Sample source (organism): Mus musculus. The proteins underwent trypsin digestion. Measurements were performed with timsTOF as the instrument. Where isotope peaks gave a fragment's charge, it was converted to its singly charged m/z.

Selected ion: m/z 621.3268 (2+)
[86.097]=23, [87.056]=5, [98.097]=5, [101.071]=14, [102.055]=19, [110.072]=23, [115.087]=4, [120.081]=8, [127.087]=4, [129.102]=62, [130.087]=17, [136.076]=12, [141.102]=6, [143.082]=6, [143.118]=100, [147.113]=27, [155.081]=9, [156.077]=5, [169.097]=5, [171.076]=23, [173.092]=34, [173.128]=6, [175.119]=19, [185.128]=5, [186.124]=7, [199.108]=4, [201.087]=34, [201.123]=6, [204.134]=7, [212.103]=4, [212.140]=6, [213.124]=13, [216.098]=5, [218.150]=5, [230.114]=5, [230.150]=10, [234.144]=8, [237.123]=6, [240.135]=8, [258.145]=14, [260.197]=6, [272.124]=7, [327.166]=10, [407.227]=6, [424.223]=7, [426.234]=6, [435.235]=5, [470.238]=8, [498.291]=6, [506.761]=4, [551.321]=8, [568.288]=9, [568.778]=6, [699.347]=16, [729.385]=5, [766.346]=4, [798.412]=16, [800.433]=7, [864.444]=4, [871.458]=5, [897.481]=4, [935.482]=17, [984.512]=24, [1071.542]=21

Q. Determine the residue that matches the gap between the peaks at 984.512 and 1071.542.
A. Spacing 87.030 -> serine (S), residue mass 87.032.

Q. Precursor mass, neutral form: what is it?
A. The neutral mass is 1240.639 Da, from (m/z − 1.00728) × 2.

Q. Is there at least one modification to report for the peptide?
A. Modified: yes (carbamidomethylation on the N-terminus).

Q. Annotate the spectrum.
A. y1+ (147.113), y2+ (218.150), y4+ (470.238), y6+ (699.347), y7+ (798.412), y8+ (897.481), y9+ (984.512), y10+ (1071.542), b2+ (258.145), y1-H2O+ (129.102), y1-NH3+ (130.087), y2-NH3+ (201.123), b2-H2O+ (240.135), b3-H2O+ (327.166), b4-H2O+ (426.234), a1+ (143.118), a2+ (230.150), internal-TQ-H2O (212.103), internal-TQ (230.114), L/I immonium (86.097), Q immonium (101.071), H immonium (110.072)

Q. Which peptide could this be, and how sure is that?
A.
1. (cam)-LSSVVTQHDAK - 0.85

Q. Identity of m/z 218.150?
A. Assignment for m/z 218.150: y2+, i.e. the last 2 residues (AK), charge 1+.

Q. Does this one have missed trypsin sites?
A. The peptide contains none.